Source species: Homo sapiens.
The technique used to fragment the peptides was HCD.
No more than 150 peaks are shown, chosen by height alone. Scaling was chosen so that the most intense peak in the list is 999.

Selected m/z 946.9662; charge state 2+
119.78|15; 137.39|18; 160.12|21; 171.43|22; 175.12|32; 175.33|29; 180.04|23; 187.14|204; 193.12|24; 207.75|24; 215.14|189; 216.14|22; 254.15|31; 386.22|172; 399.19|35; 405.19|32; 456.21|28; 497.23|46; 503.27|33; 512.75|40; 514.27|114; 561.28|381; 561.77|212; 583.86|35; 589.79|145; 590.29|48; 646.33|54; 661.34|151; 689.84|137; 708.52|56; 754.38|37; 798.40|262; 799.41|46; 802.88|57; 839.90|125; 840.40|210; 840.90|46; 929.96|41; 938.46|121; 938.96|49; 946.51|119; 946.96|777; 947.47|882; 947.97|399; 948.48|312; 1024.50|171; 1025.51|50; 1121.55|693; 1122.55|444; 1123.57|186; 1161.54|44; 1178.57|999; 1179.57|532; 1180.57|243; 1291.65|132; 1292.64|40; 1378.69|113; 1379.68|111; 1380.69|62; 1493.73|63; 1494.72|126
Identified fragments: y1 = 175.12; y4 = 386.22; y5 = 514.27; y6 = 661.34; y7 = 798.40; y9 = 1024.50; y9 2+ = 512.75; y10 = 1121.55; y10 2+ = 561.28; y11 = 1178.57; y11 2+ = 589.79; y12 = 1291.65; y12 2+ = 646.33; y13 = 1378.69; y13 2+ = 689.84; y14 = 1493.73; y16 2+ = 839.90; b2 = 215.14; y11-NH3 = 1161.54; b3-H2O = 254.15; b5-H2O = 497.23; b16-NH3 2+ = 802.88; a2 = 187.14; precursor-NH3 2+ = 938.46; precursor 2+ = 946.96; b2 isotope = 216.14; y10 2+ isotope = 561.77; y11 2+ isotope = 590.29; y7 isotope = 799.41; precursor-NH3 2+ isotope = 938.96; precursor 2+ isotope = 947.47; precursor 2+ 2nd isotope = 947.97; y9 isotope = 1025.51; y10 isotope = 1122.55; y11 isotope = 1179.57; y11 2nd isotope = 1180.57; y13 isotope = 1379.68; y13 2nd isotope = 1380.69
Suggested sequence: TLGQDSLGPPEHFQGGPR
P(correct): 99%
Other contenders: nothing close
Elemental formula: C82H125N25O27; Mass error: +0.1 ppm; Explained intensity: 85%; Protein match: Nesprin-4 (SYNE4, Q8N205); Protein positions: 49-66; Protein's organism: Homo sapiens; Order not fixed by the main ion series: T1-L2, G3-Q4, P10-E11, G15-P17